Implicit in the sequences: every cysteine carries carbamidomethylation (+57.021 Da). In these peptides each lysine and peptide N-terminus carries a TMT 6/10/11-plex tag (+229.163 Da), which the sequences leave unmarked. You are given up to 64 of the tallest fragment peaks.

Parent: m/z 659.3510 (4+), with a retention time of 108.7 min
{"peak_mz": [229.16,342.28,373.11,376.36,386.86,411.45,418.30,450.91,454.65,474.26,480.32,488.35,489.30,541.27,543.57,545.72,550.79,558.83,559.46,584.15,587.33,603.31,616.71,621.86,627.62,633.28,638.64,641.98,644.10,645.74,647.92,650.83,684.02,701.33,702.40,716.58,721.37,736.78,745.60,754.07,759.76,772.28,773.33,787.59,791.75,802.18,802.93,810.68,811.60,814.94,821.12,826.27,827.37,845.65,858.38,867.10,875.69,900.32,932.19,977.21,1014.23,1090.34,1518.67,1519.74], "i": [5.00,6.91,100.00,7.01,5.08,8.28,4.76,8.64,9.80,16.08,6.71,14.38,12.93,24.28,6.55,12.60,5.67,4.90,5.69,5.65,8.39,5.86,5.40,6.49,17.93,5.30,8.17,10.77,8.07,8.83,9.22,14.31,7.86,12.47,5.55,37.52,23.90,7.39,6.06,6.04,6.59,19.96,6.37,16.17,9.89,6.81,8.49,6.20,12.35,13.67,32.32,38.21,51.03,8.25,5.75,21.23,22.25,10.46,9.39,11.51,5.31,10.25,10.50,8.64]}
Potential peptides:
  EDINAIEMEEDKRDLISR - 99%
Modifications: only the fixed ones; Chemical formula: C105[13C]8H190N28[15N]2O39S; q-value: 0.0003; Neutral mass: 2633.375 Da; Order taken from the database: E1-D2, E10-D11, K12-R13
Peak annotations: 716.58 [b14+++]; 821.12 [b17+++]; 541.27 [y11+++]; 721.37 [y16+++]; 875.69 [y12++]; 772.28 [b5]; 474.26 [b2]; 488.35 [y4]; 701.33 [b4]; 1518.67 [b11]; 791.75 [b16+++]; 454.65 [y9+++]; 932.19 [y13++]; 1519.74 [b11 iso1]; 587.33 [b3]; 621.86 [y13+++]; 773.33 [b5 iso1]; 745.60 [y10++]; 603.31 [y5]; 584.15 [y12+++]; 558.83 [y7++]

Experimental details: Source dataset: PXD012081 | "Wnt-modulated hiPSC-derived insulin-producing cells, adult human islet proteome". The sample was prepared from Homo sapiens. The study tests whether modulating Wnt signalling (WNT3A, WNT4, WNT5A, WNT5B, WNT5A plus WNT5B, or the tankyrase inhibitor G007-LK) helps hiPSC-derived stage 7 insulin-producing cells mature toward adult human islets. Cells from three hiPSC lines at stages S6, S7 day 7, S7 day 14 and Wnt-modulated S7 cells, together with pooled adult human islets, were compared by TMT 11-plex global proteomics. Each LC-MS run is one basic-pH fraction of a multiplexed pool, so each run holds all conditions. Recorded for this sample: run type: fraction series; material: hiPSC-derived pancreatic endocrine cells and adult pancreatic islets (mixed in TMT pool); extract: basic pH reversed-phase peptide fraction. Proteolytic enzyme: trypsin. The spectra come from Orbitrap Fusion, and fragmentation was by CID. Expect fragment mass errors of up to 0.5 m/z.